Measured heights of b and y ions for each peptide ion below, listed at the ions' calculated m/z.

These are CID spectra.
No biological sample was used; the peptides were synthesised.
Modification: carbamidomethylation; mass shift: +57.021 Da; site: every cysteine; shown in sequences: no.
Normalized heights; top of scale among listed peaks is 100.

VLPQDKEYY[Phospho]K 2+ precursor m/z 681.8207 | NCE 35
390.142 2 y2
527.218 6 y7^2
553.206 3 y3
575.744 100 y8^2
632.286 4 y9^2
810.343 5 y5
925.370 2 y6
1150.482 7 y8

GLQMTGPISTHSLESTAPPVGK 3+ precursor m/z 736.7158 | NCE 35
299.171 10 b3
400.255 2 y4
430.212 6 b4
497.308 34 y5
531.260 16 b5
568.345 12 y6
588.281 10 b6
611.825 5 y12^2
662.349 19 y13^2
669.393 7 y7
685.334 2 b7
705.865 17 y14^2
726.861 17 b14^2
756.425 10 y8
762.407 2 y15^2
770.377 5 b15^2
798.418 4 b8
810.933 52 y16^2
820.901 14 b16^2
839.444 65 y17^2
856.420 27 b17^2
885.468 12 y9
889.968 77 y18^2
904.946 2 b18^2
955.488 100 y19^2
986.498 2 b10
998.552 3 y10
1003.007 5 b20^2
1019.517 17 y20^2
1031.517 2 b21^2
1085.584 1 y11
1323.673 1 b13

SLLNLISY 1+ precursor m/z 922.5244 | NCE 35
314.207 1 b3
382.197 2 y3
428.250 14 b4
495.281 5 y4
541.334 43 b5
609.324 38 y5
654.419 100 b6
722.408 1 y6
741.451 51 b7

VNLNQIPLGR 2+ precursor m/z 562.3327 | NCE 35
214.119 9 b2
232.140 3 y2
327.203 5 b3
345.224 1 y3
441.246 4 b4
442.277 100 y4
455.777 8 y8^2
512.799 3 y9^2
555.361 19 y5
569.304 5 b5
682.388 41 b6
683.420 24 y6
797.463 19 y7
892.525 2 b8
910.547 15 y8

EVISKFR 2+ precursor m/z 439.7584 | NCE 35
175.119 5 y1
229.118 33 b2
269.161 8 y4^2
322.187 25 y2
325.703 64 y5^2
342.202 6 b3
375.237 37 y6^2
429.234 3 b4
450.282 22 y3
537.314 83 y4
557.329 2 b5
650.398 100 y5
704.398 4 b6

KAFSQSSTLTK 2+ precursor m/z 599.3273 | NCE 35
200.139 6 b2
248.160 15 y2
347.208 6 b3
361.245 6 y3
426.227 1 y8^2
434.240 5 b4
462.292 8 y4
499.761 3 y9^2
526.275 9 b10^2
549.324 10 y5
562.298 6 b5
636.356 28 y6
649.330 3 b6
736.362 5 b7
764.415 16 y7
837.410 7 b8
851.447 53 y8
950.494 31 b9
998.515 94 y9
1051.542 38 b10
1069.552 100 y10